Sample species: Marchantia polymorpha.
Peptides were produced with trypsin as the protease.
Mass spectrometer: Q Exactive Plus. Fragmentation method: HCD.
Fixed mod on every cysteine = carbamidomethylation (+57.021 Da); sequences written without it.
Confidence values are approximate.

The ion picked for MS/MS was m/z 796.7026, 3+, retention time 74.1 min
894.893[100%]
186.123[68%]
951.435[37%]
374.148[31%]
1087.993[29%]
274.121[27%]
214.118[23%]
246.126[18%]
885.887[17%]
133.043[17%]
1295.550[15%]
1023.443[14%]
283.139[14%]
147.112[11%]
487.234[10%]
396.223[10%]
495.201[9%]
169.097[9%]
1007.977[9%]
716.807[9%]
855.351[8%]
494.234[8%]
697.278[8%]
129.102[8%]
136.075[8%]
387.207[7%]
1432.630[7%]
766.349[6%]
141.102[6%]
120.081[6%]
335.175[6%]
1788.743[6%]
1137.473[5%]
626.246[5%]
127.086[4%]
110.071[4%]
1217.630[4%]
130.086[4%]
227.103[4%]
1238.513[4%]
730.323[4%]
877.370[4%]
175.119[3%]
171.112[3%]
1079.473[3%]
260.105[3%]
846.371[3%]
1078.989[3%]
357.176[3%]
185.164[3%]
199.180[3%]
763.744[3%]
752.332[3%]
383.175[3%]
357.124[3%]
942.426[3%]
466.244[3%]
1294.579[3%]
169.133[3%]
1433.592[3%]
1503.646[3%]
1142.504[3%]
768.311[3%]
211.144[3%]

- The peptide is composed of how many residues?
  The peptide is 23 residues long.

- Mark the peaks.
  imm. H at 110.071, y1-H2O at 129.102, y1-NH3 at 130.086, imm. C(cam) at 133.043, PA-CO internal at 141.102, y1 at 147.112, PA internal at 169.097, a2 at 186.123, IP internal at 211.144, b2 at 214.118, CI-CO internal at 246.126, VC internal at 260.105, CI internal at 274.121, NPA internal at 283.139, y3 at 335.175, b3-NH3 at 357.124, PTSA internal at 357.176, b3 at 374.148, CII internal at 387.207, b4 at 487.234, PTSAH internal at 494.234, y4 at 495.201, y5 at 626.246, y6 at 697.278, y14^2 at 716.807, y15^2 at 752.332, y7 at 768.311, y17^2 at 846.371, y8 at 855.351, y18-H2O^2 at 885.887, y18^2 at 894.893, y19-H2O^2 at 942.426, y19^2 at 951.435, y20^2 at 1007.977, y10 at 1023.443, y21-H2O^2 at 1078.989, y21-NH3^2 at 1079.473, y21^2 at 1087.993, y11 at 1137.473, y12 at 1238.513, y13 at 1295.550, y15 at 1503.646

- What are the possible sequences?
  NVCIIPTSAHGTNPASAAMCGMK
ID confidence: very high, 99%

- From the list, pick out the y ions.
  y1, y3, y4, y5, y6, y7, y8, y10, y11, y12, y13, y14, y15, y17, y18, y19, y20 and y21.

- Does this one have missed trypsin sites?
  No site was missed.

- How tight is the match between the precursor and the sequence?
  The m/z calculates to 796.7024, so the error is +0.2 ppm.

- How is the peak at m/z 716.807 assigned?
  m/z: 716.807 | Ion: y14^2 | Description: the last 14 residues (HGTNPASAAMCGMK), charge 2+